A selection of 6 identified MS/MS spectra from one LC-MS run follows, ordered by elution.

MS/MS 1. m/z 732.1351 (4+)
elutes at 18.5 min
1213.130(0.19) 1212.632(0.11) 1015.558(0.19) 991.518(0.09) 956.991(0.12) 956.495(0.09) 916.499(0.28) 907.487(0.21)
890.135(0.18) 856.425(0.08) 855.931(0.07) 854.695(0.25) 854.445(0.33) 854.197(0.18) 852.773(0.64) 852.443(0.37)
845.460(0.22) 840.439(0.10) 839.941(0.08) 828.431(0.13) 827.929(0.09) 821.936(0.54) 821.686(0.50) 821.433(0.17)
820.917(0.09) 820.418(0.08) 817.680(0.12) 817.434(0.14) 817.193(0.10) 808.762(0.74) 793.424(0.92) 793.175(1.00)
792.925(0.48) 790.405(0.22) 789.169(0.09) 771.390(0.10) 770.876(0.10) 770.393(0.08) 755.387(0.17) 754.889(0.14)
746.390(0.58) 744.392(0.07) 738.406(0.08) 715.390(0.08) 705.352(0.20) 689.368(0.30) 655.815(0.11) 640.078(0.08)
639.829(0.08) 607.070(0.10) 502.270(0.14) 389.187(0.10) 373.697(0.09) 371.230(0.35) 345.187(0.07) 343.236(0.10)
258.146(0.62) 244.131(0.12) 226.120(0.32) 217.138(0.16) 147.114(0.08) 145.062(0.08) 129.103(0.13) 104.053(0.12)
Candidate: SGIIMPDTAKEKPQEGEVVAVGPGKMEK
Match confidence: 90%
Mods: none
Chemical formula: C126H213N33O42S2
Calculated monoisotopic mass: 2924.4987 Da
Mass error: +4.3 ppm
Protein match: Co-chaperonin GroES (groES, A0A8S0XB40)
Location: 23-50
Measured neutral mass: 2924.511 Da
Peak annotations: y1+ = 147.11, y6+ = 689.37, y6++ = 345.19, y7+ = 746.39, y7++ = 373.70, y8+ = 845.46, y9+ = 916.50, y10+ = 1015.56, y16++ = 827.93, y18++ = 956.50, y23++ = 1212.63, y23+++ = 808.76, y24+++ = 852.44, y25+++ = 890.14, b2+ = 145.06, b3+ = 258.15, b4+ = 371.23, b5+ = 502.27, b25+++ = 840.44, y1-H2O+ = 129.10, y3-H2O+ = 389.19, y8-NH3+ = 828.43, y15-H2O++ = 770.39, a4+ = 343.24, immonium M = 104.05, y24+++ isotope = 852.77, y18++ isotope = 956.99, y23++ isotope = 1213.13

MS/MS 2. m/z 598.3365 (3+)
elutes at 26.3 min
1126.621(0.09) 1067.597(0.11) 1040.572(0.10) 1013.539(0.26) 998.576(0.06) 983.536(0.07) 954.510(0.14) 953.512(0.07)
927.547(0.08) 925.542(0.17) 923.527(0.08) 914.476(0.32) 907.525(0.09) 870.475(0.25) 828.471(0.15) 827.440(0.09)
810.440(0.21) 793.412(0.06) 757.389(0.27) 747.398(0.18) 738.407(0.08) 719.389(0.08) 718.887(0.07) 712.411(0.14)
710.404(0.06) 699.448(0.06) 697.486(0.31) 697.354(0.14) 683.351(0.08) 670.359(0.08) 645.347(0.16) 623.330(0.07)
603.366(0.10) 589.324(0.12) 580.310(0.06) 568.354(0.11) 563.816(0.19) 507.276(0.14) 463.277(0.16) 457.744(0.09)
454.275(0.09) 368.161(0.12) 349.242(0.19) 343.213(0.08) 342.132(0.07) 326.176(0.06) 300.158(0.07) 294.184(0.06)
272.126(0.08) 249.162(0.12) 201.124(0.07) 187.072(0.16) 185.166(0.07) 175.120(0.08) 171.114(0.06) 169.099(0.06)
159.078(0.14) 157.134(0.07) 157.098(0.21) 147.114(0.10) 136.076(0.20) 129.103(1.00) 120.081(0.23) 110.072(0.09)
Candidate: DLKPENLLLSTDGHLK
Match confidence: 99%
Mods: none
Chemical formula: C79H133N21O26
Calculated monoisotopic mass: 1791.9731 Da
Mass error: +8.1 ppm
Protein match: non-specific serine/threonine protein kinase (DEACI_2354, A0A8S0XXF4)
Location: 136-151
Measured neutral mass: 1791.988 Da
Peak annotations: y1+ = 147.11, y6+ = 670.36, y7+ = 757.39, y8+ = 870.48, y13++ = 718.89, b4+ = 454.28, b6+ = 697.35, b7+ = 810.44, b8+ = 923.53, y1-H2O+ = 129.10, b7-NH3+ = 793.41, a2+ = 201.12, immonium H = 110.07, y13++ isotope = 719.39
Probable co-eluting peptide: GELGFYIVSDGSPKPAR [z=3] - y1+ = 175.12, b2+ = 187.07, b3+ = 300.16, y3+ = 343.21, y7+ = 712.41, y8+ = 827.44, y9+ = 914.48, y10+ = 1013.54

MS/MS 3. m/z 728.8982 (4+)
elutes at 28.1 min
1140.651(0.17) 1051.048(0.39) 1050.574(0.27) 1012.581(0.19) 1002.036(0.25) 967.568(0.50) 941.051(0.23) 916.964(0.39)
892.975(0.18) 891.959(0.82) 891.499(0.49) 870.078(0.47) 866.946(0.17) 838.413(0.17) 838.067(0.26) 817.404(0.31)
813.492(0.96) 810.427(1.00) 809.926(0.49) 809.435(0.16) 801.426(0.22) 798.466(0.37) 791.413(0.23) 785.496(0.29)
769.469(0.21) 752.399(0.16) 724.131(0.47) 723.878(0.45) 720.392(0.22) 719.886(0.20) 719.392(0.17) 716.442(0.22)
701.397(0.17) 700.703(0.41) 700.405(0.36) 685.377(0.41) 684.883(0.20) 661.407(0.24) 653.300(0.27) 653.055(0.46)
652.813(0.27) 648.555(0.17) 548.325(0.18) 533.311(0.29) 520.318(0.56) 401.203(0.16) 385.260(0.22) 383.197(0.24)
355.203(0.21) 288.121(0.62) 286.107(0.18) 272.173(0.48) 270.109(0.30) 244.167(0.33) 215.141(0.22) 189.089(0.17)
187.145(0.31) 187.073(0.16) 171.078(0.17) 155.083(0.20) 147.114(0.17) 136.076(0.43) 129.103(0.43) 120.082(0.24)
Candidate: TILRDTLPGISQNAVMNKDEPVPYIK
Match confidence: 90%
Mods: none
Chemical formula: C129H214N34O40S
Calculated monoisotopic mass: 2911.5477 Da
Mass error: +5.5 ppm
Protein match: CRISPR-associated protein, TM1812 family (DEACI_0123, A0A8S0VYA6)
Location: 256-281
Measured neutral mass: 2911.564 Da
Peak annotations: y1+ = 147.11, y4+ = 520.32, y6+ = 716.44, y13++ = 752.40, y14++ = 809.44, y18++ = 1002.04, y19+++ = 700.70, y22+++ = 810.43, b2+ = 215.14, b6+ = 700.41, b7+ = 813.49, b9+ = 967.57, y1-H2O+ = 129.10, a2+ = 187.15, a7+ = 785.50, internal PGIS = 355.20, immonium Y = 136.08
Probable co-eluting peptide: ADTLYYSGTAQNVHLYIPR [z=3] - b2+ = 187.07, y2+ = 272.17, b3+ = 288.12, y3+ = 385.26, y4+ = 548.33, y5+ = 661.41, y6+ = 798.47

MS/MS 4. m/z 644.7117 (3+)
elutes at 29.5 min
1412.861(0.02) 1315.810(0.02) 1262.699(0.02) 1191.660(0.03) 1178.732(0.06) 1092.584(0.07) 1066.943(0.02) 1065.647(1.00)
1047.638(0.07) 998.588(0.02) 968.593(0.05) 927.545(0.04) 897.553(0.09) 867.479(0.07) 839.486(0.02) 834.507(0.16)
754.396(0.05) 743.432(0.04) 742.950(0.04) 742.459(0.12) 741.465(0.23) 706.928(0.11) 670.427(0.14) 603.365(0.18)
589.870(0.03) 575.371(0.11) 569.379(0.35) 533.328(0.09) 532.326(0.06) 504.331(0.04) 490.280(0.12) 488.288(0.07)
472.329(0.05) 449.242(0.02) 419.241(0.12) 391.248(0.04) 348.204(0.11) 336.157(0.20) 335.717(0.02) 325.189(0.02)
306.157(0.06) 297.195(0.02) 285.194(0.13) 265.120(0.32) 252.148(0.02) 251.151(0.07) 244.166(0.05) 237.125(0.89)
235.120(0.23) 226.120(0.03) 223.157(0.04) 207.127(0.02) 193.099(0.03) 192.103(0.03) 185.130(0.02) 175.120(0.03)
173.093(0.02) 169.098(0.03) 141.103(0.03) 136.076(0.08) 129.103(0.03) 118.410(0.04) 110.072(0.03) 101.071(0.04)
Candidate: TYAIAPHIPAGVATPAILR
Match confidence: 99%
Mods: none
Chemical formula: C90H146N24O23
Calculated monoisotopic mass: 1931.0993 Da
Mass error: +7.2 ppm
Protein match: Sulfite reductase (NADPH) (DEACI_1836, A0A8S0VWS6)
Location: 88-106
Measured neutral mass: 1931.113 Da
Peak annotations: y1+ = 175.12, y4+ = 472.33, y5+ = 569.38, y5++ = 285.19, y6+ = 670.43, y6++ = 335.72, y7+ = 741.47, y9+ = 897.55, y10+ = 968.59, y11+ = 1065.65, y11++ = 533.33, y12+ = 1178.73, y12++ = 589.87, y14+ = 1412.86, y14++ = 706.93, y17++ = 834.51, b2+ = 265.12, b3+ = 336.16, b4+ = 449.24, b7+ = 754.40, b8+ = 867.48, b11+ = 1092.58, b12+ = 1191.66, b13+ = 1262.70, y11-H2O+ = 1047.64, a2+ = 237.13, a8+ = 839.49, internal AP-CO = 141.10, internal AP = 169.10, internal AT = 173.09, internal AI = 185.13, internal PH-CO = 207.13, internal HI-CO = 223.16, internal PAG = 226.12, internal PH = 235.12, internal HI = 251.15, internal APH = 306.16, internal PAGV = 325.19, internal PHI = 348.20, internal IAPH = 419.24, immonium H = 110.07, immonium Y = 136.08

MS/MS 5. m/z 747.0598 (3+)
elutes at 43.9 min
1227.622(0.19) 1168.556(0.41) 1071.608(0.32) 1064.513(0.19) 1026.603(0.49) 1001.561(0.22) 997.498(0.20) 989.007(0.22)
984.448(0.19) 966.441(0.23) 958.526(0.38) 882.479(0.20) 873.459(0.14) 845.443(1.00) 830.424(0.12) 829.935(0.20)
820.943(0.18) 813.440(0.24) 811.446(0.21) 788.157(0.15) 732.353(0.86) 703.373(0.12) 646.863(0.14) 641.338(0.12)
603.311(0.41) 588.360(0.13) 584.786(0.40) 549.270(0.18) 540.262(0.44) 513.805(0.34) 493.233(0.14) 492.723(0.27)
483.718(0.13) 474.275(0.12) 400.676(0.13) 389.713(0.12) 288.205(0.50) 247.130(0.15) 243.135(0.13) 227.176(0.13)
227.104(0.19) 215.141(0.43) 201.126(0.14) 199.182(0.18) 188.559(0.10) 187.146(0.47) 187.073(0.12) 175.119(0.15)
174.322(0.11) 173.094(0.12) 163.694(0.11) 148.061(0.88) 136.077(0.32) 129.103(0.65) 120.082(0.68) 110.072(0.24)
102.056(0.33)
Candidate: PNVTNGGAGESLALLLEEADLR
Match confidence: 90%
Mods: none
Chemical formula: C95H159N27O35
Calculated monoisotopic mass: 2238.1492 Da
Mass error: +3.7 ppm
Protein match: 2-hydroxyglutaryl-CoA dehydratase, D-component (DEACI_1855, A0A8S0WFN1)
Location: 2-23
Measured neutral mass: 2238.158 Da
Peak annotations: y1+ = 175.12, y2+ = 288.21, y4+ = 474.28, y5+ = 603.31, y6+ = 732.35, y7+ = 845.44, y8+ = 958.53, y9+ = 1071.61, b11+ = 984.45, b13+ = 1168.56, b11-H2O+ = 966.44, immonium E = 102.06

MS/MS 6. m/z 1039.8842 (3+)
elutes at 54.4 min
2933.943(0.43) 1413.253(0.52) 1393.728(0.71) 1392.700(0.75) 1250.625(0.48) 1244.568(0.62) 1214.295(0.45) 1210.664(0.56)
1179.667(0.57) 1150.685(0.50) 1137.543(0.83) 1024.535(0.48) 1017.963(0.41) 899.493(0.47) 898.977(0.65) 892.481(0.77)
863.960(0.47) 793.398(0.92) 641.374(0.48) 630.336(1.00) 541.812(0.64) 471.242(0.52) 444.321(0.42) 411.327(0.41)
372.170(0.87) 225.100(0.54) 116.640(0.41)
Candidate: RLPEIGGVFLQAESEVAAINMVYGAAGAGAR
Match confidence: 90%
Mods: none
Chemical formula: C137H221N39O42S
Calculated monoisotopic mass: 3116.6077 Da
Mass error: +7.4 ppm
Protein match: Ketoisovalerate oxidoreductase subunit VorB (DEACI_2534, A0A8S0W3Y4)
Location: 42-72
Measured neutral mass: 3116.631 Da
Peak annotations: y8+ = 630.34, y9+ = 793.40, y10+ = 892.48, y12+ = 1137.54, y13+ = 1250.63, y15+ = 1392.70, b10++ = 541.81, b12++ = 641.37, b17++ = 898.98, b13-NH3+ = 1393.73

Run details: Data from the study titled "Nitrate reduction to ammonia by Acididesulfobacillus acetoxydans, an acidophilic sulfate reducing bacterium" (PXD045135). Sample species: Acididesulfobacillus acetoxydans. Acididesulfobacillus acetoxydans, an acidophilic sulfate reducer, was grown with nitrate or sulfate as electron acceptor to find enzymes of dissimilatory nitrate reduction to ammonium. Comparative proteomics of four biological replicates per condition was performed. The sample: strain: DSM 29876; material: cells; medium: anoxic basal medium with glycerol and yeast extract; time: mid-exponential phase; treatment: nitrate as electron acceptor (20 mM nitrate). Proteins were cut into peptides with trypsin. Spectra were recorded on Orbitrap Exploris 480 using HCD fragmentation.